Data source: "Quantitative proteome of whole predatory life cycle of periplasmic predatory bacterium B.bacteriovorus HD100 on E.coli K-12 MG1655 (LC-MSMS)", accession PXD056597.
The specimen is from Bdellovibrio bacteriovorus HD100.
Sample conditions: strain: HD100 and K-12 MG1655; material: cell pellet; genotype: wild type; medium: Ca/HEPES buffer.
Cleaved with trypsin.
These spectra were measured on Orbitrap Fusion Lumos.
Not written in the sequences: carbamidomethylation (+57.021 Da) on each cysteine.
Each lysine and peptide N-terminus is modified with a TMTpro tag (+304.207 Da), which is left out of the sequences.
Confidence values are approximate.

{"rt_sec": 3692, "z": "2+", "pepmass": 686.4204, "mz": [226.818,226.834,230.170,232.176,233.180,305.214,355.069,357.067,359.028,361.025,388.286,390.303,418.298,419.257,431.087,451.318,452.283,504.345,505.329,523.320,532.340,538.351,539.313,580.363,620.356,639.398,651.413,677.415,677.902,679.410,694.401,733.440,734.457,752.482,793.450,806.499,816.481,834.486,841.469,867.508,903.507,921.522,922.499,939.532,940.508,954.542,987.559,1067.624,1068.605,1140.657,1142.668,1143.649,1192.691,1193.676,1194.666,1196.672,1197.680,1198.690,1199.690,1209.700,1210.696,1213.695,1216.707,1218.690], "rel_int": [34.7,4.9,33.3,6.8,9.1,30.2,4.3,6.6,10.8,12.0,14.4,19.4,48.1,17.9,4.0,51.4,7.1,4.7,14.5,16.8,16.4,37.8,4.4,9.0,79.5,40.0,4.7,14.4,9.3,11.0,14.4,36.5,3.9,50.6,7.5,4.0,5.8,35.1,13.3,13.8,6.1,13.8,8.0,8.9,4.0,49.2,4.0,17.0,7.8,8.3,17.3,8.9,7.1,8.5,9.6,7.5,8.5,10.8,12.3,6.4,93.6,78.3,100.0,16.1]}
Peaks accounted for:
| m/z | ion |
|---|---|
| 451.318 | y1 |
| 538.351 | y2 |
| 639.398 | y3 |
| 752.482 | y4 |
| 867.508 | y5 |
| 954.542 | y6 |
| 418.298 | b1 |
| 505.329 | b2 |
| 620.356 | b3 |
| 733.440 | b4 |
| 834.486 | b5 |
| 921.522 | b6 |
| 816.481 | b5-H2O |
| 903.507 | b6-H2O |
| 390.303 | a1 |
| 677.415 | precursor-H2O++ |
| 677.902 | precursor-NH3++ |
| 305.214 | tag ion |
Top candidate: LSDLTSK
Confidence in the match: 0.99
Modified residues: only the fixed ones
Formula: C48[13C]14H108N10[15N]4O19
Calculated mass: 1370.8266 Da
Precursor error: -0.3 ppm
Backbone bonds with an ion: 6 of 6
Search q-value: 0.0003
Observed mass: 1370.826 Da
Residues whose order the peaks leave open: none